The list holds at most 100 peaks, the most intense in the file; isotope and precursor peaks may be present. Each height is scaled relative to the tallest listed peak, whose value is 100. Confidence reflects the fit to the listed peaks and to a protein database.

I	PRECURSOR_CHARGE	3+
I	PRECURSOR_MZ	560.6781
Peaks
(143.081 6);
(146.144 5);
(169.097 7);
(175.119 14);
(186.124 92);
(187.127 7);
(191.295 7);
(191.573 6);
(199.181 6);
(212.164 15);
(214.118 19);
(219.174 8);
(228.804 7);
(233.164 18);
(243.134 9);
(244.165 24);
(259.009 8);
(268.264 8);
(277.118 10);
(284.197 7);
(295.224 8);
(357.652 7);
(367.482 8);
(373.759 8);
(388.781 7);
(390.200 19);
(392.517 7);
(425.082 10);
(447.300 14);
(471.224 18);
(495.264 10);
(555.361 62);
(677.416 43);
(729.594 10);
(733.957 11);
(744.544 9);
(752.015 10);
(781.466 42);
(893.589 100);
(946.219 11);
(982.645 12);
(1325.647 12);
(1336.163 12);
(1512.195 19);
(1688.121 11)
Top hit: NVIEFLAPLKPVAIR (good, 90%)
Molecular formula: C80H134N20O19
Theoretical neutral mass: 1679.0134 Da
Precursor error: -0.6 ppm
Bonds covered: 5 of 14
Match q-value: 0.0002
From protein: Probable RNA-binding protein 19 (Rbm19, Q8R3C6)
Position in protein: 308-322
Protein's organism: Mus musculus
Residues whose order the peaks leave open: N1-V2, E4-A7, P8-K10, P11-I14
Peak assignments:
internal-AP 169.097
y1 175.119
a2 186.124
a2+i 187.127
b2 214.118
internal-IE 243.134
internal-EF 277.118
internal-VAI 284.197
internal-IEF 390.200
y8²⁺ 447.300
y5 555.361
y12²⁺ 677.416
y13²⁺ 733.957
y8 893.589

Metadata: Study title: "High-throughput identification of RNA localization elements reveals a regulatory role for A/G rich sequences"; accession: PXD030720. Taxon: Mus musculus. The sample: material: RNA pull-down eluate from differentiated neuronal cell lysate; extract: desthiobiotinylated RNA affinity purification. Peptides were generated by digestion with trypsin. The instrument used was Q Exactive HF. The peak lists were processed by MaxQuant, which moves fragments of known charge to their 1+ m/z.